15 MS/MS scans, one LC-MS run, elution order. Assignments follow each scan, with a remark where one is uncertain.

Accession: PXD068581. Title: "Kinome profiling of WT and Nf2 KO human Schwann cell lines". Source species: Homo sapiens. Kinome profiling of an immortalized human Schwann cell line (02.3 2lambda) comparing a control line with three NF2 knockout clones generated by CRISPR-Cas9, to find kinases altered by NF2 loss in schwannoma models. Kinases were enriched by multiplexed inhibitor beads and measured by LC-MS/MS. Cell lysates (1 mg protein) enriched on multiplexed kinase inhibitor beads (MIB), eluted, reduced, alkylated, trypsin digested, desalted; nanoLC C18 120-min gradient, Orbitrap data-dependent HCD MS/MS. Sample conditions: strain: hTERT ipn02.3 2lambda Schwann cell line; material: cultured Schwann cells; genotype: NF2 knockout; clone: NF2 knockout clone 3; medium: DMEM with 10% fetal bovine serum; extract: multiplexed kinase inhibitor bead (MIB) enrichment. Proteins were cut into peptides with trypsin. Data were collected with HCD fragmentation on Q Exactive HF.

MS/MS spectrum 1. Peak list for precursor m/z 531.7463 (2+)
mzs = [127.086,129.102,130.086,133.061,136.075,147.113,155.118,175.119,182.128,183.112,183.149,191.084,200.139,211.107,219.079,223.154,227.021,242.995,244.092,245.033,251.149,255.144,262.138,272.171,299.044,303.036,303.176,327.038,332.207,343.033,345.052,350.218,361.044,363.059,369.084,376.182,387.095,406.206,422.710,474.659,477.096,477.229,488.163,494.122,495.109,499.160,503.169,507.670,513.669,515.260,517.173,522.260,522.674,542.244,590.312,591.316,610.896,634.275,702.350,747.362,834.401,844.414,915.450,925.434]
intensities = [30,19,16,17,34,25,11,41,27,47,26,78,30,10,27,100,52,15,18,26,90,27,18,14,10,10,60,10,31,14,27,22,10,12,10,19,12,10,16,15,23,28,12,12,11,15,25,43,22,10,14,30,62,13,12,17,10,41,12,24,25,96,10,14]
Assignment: M(ox)APLSEDQR
ID confidence: 0.99
Lower-ranked matches: none close
Modifications: oxidation on M1; Elemental formula: C42H71N13O17S; Intensity explained: 24%; Protein: Importin-8 (IPO8, O15397); Position in protein: 980-988
Fragment annotation: 175.12 [y1], 303.18 [y2], 634.28 [y5], 747.36 [y6], 844.41 [y7], 422.71 [y7(2+)], 915.45 [y8], 219.08 [b2], 191.08 [a2], 542.24 [int(PLSED)]

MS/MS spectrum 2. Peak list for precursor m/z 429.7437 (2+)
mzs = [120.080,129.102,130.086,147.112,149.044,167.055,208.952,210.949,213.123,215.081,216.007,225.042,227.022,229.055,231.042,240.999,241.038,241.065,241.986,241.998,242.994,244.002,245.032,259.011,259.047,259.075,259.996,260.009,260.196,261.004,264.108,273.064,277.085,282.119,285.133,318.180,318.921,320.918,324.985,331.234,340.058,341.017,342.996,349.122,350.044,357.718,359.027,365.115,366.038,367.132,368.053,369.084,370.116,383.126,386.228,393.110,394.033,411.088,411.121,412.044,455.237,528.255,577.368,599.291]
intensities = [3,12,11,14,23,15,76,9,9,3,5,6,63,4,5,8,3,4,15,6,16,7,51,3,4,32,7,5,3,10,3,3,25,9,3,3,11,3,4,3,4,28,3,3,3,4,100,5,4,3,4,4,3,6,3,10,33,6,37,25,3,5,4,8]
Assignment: SGHFVALK
ID confidence: 0.80
Lower-ranked matches: something else, probability 0.20
Fragment annotation: 147.11 [y1], 260.20 [y2], 331.23 [y3], 577.37 [y5], 357.72 [y6(2+)], 386.23 [y7(2+)], 282.12 [b3], 528.26 [b5], 599.29 [b6], 129.10 [y1-H2O], 130.09 [y1-NH3], 264.11 [b3-H2O], 120.08 [imm F]

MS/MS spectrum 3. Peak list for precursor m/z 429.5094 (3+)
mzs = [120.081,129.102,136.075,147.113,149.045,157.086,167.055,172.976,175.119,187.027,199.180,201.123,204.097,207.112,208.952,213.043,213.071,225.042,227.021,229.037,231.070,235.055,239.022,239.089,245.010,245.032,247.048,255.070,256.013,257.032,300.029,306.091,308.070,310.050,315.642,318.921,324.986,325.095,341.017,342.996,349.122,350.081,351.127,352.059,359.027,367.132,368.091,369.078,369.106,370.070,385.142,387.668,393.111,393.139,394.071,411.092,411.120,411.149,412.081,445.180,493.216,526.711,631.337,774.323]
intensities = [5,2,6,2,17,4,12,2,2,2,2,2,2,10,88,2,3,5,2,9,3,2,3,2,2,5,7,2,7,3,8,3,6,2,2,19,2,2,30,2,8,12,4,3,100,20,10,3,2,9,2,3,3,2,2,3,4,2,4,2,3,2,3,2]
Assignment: SFYDGSHSC(cam)AR
ID confidence: 0.75
Lower-ranked matches: something else, probability 0.25
Fragment annotation: 175.12 [y1], 493.22 [y4], 315.64 [y5(2+)], 774.32 [y7], 387.67 [y7(2+)], 445.18 [y8(2+)], 526.71 [y9(2+)], 207.11 [a2], 120.08 [imm F], 136.08 [imm Y]

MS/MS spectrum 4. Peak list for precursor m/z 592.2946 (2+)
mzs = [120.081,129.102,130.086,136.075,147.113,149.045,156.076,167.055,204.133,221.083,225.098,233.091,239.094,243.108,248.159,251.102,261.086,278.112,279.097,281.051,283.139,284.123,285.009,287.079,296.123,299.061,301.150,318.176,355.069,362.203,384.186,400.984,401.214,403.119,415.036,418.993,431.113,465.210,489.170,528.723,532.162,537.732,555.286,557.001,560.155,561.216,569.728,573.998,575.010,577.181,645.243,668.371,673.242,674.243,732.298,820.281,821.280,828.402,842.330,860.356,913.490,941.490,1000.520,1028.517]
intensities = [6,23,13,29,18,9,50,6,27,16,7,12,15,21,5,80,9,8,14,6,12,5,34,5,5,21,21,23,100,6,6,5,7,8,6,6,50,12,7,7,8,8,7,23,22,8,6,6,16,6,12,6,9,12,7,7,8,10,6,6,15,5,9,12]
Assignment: RPTAEIC(cam)LSH
ID confidence: 0.85
Lower-ranked matches: something else, probability 0.15
Modifications: carbamidomethylation on C7; Elemental formula: C49H82N16O16S; Intensity explained: 15%; Protein: Serine/threonine-protein kinase 17B (STK17B, O94768); Position in protein: 281-290
Fragment annotation: 156.08 [y1], 243.11 [y2], 555.29 [b5], 668.37 [b6], 828.40 [b7], 941.49 [b8], 1028.52 [b9], 225.10 [y2-H2O], 913.49 [a8], 1000.52 [a9]

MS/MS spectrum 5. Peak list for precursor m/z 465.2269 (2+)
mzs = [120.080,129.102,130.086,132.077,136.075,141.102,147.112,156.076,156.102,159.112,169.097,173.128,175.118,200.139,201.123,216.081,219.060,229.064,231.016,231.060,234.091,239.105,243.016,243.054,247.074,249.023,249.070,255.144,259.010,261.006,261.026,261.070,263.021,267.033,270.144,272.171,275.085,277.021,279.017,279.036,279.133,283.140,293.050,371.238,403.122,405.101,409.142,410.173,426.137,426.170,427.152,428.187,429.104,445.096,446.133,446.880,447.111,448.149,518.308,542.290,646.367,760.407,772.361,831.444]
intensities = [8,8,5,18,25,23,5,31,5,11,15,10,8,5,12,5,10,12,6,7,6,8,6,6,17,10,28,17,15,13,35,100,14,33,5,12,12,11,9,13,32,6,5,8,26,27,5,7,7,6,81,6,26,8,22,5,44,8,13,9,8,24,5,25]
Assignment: NC(cam)ISTVVH
ID confidence: 0.60
Lower-ranked matches: something else, probability 0.40
Fragment annotation: 156.08 [y1], 255.14 [y2], 542.29 [y5], 275.09 [b2]

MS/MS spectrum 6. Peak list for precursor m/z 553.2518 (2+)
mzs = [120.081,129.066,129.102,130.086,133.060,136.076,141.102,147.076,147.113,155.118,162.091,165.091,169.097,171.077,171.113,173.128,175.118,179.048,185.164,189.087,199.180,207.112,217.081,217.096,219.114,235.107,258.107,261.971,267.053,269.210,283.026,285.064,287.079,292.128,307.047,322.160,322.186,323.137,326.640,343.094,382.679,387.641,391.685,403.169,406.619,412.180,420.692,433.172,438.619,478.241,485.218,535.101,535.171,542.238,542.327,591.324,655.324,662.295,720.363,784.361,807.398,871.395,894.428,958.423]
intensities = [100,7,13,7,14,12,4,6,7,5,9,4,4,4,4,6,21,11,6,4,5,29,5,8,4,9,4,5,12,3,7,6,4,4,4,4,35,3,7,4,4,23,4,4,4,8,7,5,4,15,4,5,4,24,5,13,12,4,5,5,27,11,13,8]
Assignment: FSSELGYM(ox)R
ID confidence: 0.99
Lower-ranked matches: none close
Modifications: oxidation on M8; Elemental formula: C48H72N12O16S; Intensity explained: 53%; Protein: Importin-7 (IPO7, O95373); Position in protein: 465-473
Fragment annotation: 175.12 [y1], 485.22 [y3], 542.24 [y4], 655.32 [y5], 871.40 [y7], 958.42 [y8], 235.11 [b2], 784.36 [b7], 478.24 [y4-CH4SO], 591.32 [y5-CH4SO], 720.36 [y6-CH4SO], 807.40 [y7-CH4SO], 894.43 [y8-CH4SO], 217.10 [b2-H2O], 433.17 [b4-H2O], 207.11 [a2], 171.11 [int(LG)], 189.09 [int(SE-CO)], 217.08 [int(SE)], 120.08 [imm F], 136.08 [imm Y]

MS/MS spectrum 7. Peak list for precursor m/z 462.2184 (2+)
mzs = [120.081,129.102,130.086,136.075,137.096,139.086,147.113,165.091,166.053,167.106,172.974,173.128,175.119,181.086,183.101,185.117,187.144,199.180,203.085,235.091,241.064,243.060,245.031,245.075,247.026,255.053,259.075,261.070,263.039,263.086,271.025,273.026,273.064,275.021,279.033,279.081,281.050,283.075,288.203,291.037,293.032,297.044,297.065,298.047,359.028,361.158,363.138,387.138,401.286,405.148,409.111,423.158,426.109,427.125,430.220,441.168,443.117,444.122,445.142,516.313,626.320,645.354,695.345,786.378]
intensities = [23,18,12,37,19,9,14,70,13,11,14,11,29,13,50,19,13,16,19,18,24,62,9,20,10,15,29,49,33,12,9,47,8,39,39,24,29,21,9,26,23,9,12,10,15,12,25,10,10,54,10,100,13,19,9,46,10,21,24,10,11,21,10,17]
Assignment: M(ox)MEDILR
ID confidence: 0.45
Lower-ranked matches: MM(ox)EDILR, probability 0.35; something else, probability 0.20
The fragments leave the site open.
Fragment annotation under the best match: 175.12 [y1], 288.20 [y2], 401.29 [y3], 516.31 [y4], 645.35 [y5], 279.08 [b2], 261.07 [b2-H2O], 430.22 [prec-CH4SO(2+)]

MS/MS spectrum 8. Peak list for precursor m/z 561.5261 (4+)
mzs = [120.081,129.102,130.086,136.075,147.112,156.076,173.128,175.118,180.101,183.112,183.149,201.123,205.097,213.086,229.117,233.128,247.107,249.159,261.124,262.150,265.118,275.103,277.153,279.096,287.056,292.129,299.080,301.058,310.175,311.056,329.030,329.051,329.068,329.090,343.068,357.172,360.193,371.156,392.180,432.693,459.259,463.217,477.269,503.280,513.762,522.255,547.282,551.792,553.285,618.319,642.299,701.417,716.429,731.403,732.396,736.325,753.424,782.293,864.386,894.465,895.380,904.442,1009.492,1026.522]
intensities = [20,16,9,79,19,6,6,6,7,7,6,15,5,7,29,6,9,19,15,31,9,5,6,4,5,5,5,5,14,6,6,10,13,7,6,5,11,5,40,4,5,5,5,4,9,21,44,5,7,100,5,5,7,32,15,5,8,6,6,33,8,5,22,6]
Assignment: VGHEDDELKPYVEPLPDYK
ID confidence: 0.90
Lower-ranked matches: none close
Modifications: none; Elemental formula: C102H151N23O34; Intensity explained: 44%; Protein: Serine/threonine-protein kinase MARK2 (MARK2, Q7KZI7); Position in protein: 306-324
Fragment annotation: 147.11 [y1], 310.18 [y2], 522.26 [y4], 732.40 [y6], 731.40 [y12(2+)], 782.29 [b7], 895.38 [b8], 642.30 [b11(2+)], 130.09 [y1-NH3], 618.32 [y5-NH3], 553.29 [y9-H2O(2+)], 129.10 [a2], 360.19 [int(PYV)], 392.18 [int(YVE)], 136.08 [imm Y]

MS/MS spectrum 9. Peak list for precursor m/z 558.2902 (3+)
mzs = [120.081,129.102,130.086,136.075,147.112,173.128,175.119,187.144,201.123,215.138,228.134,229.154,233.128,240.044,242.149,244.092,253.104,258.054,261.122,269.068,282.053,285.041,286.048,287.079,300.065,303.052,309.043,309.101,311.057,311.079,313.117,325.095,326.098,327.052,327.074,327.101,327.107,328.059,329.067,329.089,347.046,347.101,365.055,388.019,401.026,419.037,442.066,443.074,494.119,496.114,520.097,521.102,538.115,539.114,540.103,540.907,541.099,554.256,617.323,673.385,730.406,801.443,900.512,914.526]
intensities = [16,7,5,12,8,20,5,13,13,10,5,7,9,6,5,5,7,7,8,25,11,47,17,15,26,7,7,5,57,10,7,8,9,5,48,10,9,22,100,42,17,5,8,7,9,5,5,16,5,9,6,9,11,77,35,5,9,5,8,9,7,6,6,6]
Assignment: QNLSELEQLNENLK with an M+1 precursor
ID confidence: 0.50
Lower-ranked matches: something else, probability 0.50
Fragment annotation: 147.11 [y1], 617.32 [y5], 730.41 [y6], 129.10 [y1-H2O], 130.09 [y1-NH3], 554.26 [b5-H2O]

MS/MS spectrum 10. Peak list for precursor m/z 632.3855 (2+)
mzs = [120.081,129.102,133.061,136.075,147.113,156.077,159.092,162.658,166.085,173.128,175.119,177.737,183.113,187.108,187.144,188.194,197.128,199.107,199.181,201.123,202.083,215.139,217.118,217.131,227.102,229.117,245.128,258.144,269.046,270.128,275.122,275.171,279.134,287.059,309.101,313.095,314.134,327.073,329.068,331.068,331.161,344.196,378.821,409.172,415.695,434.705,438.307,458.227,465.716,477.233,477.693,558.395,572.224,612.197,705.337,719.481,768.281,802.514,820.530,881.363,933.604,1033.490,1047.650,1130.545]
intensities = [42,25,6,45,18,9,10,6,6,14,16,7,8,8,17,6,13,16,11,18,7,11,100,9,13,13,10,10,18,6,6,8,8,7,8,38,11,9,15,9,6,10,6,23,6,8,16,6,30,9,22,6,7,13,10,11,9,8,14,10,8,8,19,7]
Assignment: KPVLPALTINPT
ID confidence: 0.90
Lower-ranked matches: none close
Modifications: none; Elemental formula: C59H102N14O16; Intensity explained: 24%; Protein: Dual specificity mitogen-activated protein kinase kinase 2 (MAP2K2, P36507); Position in protein: 6-17
Fragment annotation: 217.12 [y2], 331.16 [y3], 438.31 [b4], 719.48 [b7], 820.53 [b8], 933.60 [b9], 1047.65 [b10], 199.11 [y2-H2O], 314.13 [y3-NH3], 802.51 [b8-H2O]

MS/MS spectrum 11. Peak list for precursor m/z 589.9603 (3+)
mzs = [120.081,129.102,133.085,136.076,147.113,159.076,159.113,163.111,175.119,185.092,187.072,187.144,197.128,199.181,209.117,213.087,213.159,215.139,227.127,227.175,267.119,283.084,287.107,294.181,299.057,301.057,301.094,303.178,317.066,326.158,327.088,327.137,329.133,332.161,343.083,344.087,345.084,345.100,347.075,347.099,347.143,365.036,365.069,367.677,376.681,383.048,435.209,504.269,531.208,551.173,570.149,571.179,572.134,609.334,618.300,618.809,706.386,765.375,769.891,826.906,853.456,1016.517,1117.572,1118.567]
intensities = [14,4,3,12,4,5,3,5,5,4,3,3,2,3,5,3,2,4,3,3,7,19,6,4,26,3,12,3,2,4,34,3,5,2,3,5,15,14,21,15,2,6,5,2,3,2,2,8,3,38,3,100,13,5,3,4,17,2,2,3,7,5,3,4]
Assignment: PDSTLHTYFPSFLSR
ID confidence: 0.90
Lower-ranked matches: none close
Modifications: none; Elemental formula: C82H118N20O24; Intensity explained: 17%; Protein: Transmembrane protein 214 (TMEM214, Q6NUQ4); Position in protein: 358-372
Fragment annotation: 175.12 [y1], 609.33 [y5], 706.39 [y6], 853.46 [y7], 1016.52 [y8], 1117.57 [y9], 213.09 [b2], 326.16 [b6(2+)], 376.68 [b7(2+)], 618.81 [y10-H2O(2+)], 769.89 [y13-NH3(2+)], 826.91 [y14-H2O(2+)], 367.68 [b7-H2O(2+)], 185.09 [a2], 120.08 [imm F], 136.08 [imm Y]

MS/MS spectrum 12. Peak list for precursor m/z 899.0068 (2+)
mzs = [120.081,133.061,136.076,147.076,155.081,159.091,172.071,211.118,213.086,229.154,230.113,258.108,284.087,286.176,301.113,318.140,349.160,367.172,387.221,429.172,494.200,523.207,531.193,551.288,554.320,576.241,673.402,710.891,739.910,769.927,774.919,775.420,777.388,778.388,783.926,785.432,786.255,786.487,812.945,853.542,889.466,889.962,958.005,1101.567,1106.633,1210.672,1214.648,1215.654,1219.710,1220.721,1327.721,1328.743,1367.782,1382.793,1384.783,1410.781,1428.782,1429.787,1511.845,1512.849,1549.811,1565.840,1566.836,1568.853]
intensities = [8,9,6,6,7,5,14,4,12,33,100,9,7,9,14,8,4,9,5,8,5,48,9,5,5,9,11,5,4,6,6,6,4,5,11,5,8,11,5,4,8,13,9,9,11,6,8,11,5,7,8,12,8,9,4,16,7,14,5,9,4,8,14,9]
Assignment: LTSADALRPSVVSITGPL
ID confidence: 0.60
Lower-ranked matches: something else, probability 0.40
Fragment annotation: 229.15 [y2], 286.18 [y3], 387.22 [y4], 1210.67 [b12], 1410.78 [b14], 1511.85 [b15], 1568.85 [b16], 554.32 [y11-H2O(2+)], 1220.72 [y12-H2O], 739.91 [y15-NH3(2+)], 1565.84 [y16-NH3], 1382.79 [a14], 1512.85 [b15 iso1], 1566.84 [y16-NH3 iso1]

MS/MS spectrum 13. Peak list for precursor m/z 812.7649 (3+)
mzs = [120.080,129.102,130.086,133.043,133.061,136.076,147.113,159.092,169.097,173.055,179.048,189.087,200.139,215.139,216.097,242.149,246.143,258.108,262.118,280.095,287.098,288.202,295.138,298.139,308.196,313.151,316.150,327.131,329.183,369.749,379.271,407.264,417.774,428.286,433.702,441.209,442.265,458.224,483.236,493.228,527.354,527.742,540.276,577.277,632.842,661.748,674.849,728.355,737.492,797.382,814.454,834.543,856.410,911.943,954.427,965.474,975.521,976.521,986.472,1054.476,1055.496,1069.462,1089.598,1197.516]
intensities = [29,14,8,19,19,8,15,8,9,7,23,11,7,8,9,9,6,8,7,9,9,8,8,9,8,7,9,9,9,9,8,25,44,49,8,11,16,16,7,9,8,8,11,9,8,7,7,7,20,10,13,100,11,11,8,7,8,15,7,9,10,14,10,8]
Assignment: STPSQQVQESVASC(cam)LPPLVPAIK
ID confidence: 0.90
Lower-ranked matches: none close
Modifications: carbamidomethylation on C14; Elemental formula: C106H178N28O35S; Intensity explained: 48%; Protein: Stalled ribosome sensor GCN1 (GCN1, Q92616); Position in protein: 1349-1371
Fragment annotation: 147.11 [y1], 428.29 [y4], 527.35 [y5], 737.49 [y7], 834.54 [y8], 417.77 [y8(2+)], 189.09 [b2], 728.36 [b7], 856.41 [b8], 129.10 [y1-H2O], 130.09 [y1-NH3], 1054.48 [b10-H2O], 295.14 [int(PSQ-H2O)], 298.14 [int(ESV-H2O)], 308.20 [int(LPP)], 313.15 [int(PSQ)], 316.15 [int(ESV)], 407.26 [int(PPLV)], 441.21 [int(PSQQ)], 540.28 [int(PSQQV)], 133.04 [imm C(cam)]

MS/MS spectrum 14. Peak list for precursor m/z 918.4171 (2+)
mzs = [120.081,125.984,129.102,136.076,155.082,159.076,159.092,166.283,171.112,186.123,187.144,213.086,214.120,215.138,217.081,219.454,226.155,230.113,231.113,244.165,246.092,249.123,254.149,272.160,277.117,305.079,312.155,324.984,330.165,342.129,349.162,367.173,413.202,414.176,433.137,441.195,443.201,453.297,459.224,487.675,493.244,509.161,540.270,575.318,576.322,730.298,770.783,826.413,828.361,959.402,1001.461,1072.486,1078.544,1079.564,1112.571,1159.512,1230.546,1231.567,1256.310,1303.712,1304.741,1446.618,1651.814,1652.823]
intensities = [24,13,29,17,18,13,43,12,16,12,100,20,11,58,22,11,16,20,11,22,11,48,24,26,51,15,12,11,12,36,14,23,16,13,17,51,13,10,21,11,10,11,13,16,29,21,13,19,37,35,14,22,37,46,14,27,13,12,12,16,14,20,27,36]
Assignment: EFLSEASIMGQFEHPN
ID confidence: 0.99
Lower-ranked matches: none close
Modifications: none; Elemental formula: C81H118N20O27S; Intensity explained: 32%; Protein: Ephrin type-B receptor 4 (EPHB4, P54760); Position in protein: 660-675
Fragment annotation: 230.11 [y2], 367.17 [y3], 828.36 [y7], 959.40 [y8], 1072.49 [y9], 1159.51 [y10], 1230.55 [y11], 1446.62 [y13], 277.12 [b2], 213.09 [y2-NH3], 349.16 [y3-H2O], 459.22 [b4-H2O], 249.12 [a2], 254.15 [int(ASI-H2O)], 272.16 [int(ASI)], 312.16 [int(LSE-H2O)], 330.17 [int(LSE)], 414.18 [int(FEH)], 120.08 [imm F]

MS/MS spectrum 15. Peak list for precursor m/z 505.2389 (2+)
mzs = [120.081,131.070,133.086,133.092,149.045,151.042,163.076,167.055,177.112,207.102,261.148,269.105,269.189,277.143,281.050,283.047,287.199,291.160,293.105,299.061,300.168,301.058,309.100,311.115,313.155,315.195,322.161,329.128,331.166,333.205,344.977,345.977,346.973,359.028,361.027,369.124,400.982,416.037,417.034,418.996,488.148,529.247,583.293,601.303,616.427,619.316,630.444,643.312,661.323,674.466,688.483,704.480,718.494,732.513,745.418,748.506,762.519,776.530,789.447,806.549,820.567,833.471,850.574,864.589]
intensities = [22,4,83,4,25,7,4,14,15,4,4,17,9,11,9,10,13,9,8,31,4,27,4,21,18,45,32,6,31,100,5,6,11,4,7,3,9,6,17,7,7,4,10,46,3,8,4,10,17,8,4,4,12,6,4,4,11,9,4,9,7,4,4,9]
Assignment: unidentified